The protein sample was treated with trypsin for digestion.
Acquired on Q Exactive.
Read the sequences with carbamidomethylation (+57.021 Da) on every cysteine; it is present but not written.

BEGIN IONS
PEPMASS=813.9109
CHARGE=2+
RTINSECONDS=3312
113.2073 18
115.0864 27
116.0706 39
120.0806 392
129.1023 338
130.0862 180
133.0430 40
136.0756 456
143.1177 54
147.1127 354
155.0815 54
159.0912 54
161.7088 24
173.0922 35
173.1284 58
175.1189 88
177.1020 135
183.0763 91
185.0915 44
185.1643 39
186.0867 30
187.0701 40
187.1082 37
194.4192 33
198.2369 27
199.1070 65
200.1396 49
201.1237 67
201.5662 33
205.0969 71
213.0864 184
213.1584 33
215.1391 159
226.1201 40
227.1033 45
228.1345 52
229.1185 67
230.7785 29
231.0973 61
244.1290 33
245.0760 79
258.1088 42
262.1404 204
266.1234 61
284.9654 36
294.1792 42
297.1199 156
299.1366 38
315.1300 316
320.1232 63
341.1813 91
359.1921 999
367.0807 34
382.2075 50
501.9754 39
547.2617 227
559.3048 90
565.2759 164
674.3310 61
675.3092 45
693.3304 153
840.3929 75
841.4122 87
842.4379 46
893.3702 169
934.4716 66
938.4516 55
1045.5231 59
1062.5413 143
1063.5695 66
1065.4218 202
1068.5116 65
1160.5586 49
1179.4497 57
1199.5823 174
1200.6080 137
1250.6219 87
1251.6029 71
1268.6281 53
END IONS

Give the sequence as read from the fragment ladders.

A neutral mass of 1625.807 Da follows from the precursor at m/z 813.9109 with charge 2+.

Reading from the C-terminal end, the y series starts at water plus a proton (19.018):
y1 147.1127: +128.0949 = K
y2 262.1404: +115.0277 = D
y3 359.1921: +97.0517 = P
y5 559.3048: +200.1127 = possibly L/I + S, or T + V
y6 674.3310: +115.0262 = D
y8 934.4716: +260.1406 = possibly F + L/I
y9 1062.5413: +128.0697 = Q
y10 1199.5823: +137.0410 = H
Subtract the last y ion from the whole peptide (MH+): 427.23 = an open gap

The b-ion series, read from the N-terminus, with a start of 1.007 (one proton):
b 315.1300: +314.1227 = possibly Q + W
b 565.2759: +250.1459 = possibly H + L/I
b 693.3304: +128.0545 = Q
b 840.3929: +147.0625 = F
b 1068.5116: +228.1187 = possibly D + L/I, or E + V
b 1268.6281: +200.1165 = possibly L/I + S, or T + V
How far from the last b ion to MH+ minus water? 340.18 = an open gap

Between the cleavages of b 315.1300 and y 1199.5823, by the precursor mass: 113.11 = L/I
Between the cleavages of b 840.3929 and y 674.3310, by the precursor mass: 113.10 = L/I

These steps get as far as (314.1227 Da)LHQFLD(200.1165 Da)PDK, leaving the gaps open. Leu and Ile weigh the same, so both are written L.

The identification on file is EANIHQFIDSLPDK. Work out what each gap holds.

The gap of 314.1227 is EAN, calculated 314.123.
The gap of 200.1165 is SL, calculated 200.116.
The peptide's calculated mass is 1625.805 Da.

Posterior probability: 0.99
Interpreted peaks: y3 (359.1921), F immonium (120.0806), y1 (147.1127), y1-H2O (129.1023), b3 (315.1300), b5-H2O (547.2617), y2 (262.1404), internal-PD (213.0864), y1-NH3 (130.0862), y10 (1199.5823), b5 (565.2759), b3-H2O (297.1199), b6 (693.3304), y9 (1062.5413), b2-H2O (183.0763), y3-H2O (341.1813), y5 (559.3048), b11-H2O (1250.6219), b7 (840.3929), b11-NH3 (1251.6029), internal-ID (229.1185), internal-SL (201.1237), y8 (934.4716), b9 (1068.5116), internal-HQ (266.1234), y6 (674.3310), y9-NH3 (1045.5231), internal-SL-CO (173.1284), b11 (1268.6281), internal-NI (228.1345), internal-NI-CO (200.1396), b6-H2O (675.3092), internal-PD-CO (185.0915), a2 (173.0922), y2-H2O (244.1290), internal-AN (186.0867)